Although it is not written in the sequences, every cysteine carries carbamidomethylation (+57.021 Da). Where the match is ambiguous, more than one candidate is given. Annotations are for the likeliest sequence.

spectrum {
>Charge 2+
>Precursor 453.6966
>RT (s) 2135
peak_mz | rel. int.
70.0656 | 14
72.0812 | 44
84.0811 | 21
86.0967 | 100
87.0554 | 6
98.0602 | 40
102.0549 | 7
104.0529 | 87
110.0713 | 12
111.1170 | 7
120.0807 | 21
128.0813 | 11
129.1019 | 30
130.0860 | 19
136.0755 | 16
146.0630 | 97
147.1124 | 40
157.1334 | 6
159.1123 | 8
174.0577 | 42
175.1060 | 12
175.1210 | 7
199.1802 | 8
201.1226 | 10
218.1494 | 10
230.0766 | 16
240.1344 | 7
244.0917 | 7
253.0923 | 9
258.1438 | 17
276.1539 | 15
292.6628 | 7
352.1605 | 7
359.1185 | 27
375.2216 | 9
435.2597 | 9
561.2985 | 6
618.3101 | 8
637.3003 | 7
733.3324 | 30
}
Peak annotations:
y1 +K	147.1124
y2 +E	276.1539
y3 +V	375.2216
y5 +NE	618.3101
y6 +D	733.3324
b1 +[+42.0106]-M	174.0577
y1-H2O	129.1019
y1-NH3	130.0860
y2-H2O	258.1438
a1	146.0630
internal DN	230.0766
internal NE	244.0917
internal DNE	359.1185
imm(V)	72.0812
imm(K-NH3)	84.0811
imm(N)	87.0554
imm(E)	102.0549
imm(M)	104.0529
Best candidate: [+42.0106]-MDNEVEK (prob. 99%)
PTMs: acetylation on the N-terminus
Formula: C36H59N9O16S
Monoisotopic mass: 905.3800 Da
Error: -1.5 ppm
Explained intensity: 61%
Bond coverage: 5 of 6
Species: Saccharomyces cerevisiae

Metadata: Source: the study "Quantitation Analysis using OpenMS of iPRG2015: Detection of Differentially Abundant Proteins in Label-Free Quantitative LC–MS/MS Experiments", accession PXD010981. The sample was taken from Saccharomyces cerevisiae. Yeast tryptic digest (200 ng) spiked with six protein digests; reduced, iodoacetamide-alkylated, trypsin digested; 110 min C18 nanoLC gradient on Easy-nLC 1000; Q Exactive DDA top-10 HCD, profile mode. The peptides result from digestion with trypsin. Measured on Q Exactive (HCD).